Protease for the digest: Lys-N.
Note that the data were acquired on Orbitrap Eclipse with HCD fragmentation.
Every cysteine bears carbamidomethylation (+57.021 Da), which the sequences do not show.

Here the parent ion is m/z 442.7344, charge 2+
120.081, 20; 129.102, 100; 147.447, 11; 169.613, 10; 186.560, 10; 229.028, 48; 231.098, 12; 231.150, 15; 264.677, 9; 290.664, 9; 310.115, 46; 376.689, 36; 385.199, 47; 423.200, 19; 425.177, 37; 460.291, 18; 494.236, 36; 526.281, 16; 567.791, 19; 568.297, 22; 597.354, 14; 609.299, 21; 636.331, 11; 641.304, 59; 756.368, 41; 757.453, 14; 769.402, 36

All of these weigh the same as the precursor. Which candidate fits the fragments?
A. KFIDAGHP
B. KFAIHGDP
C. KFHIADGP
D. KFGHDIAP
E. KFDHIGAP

KFAIHGDP, choice B.

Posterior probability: 99%
Ions assigned: y2 +DP (231.098), y4 +HG (425.177), y6 +AI (609.299), y7 +F (756.368), b4 (460.291), b5 +H (597.354), b7 +GD (769.402), b7(2+) (385.199), b5-17(2+) (290.664), b7-17(2+) (376.689), HGD internal (310.115), IHGD internal (423.200), imm F (120.081)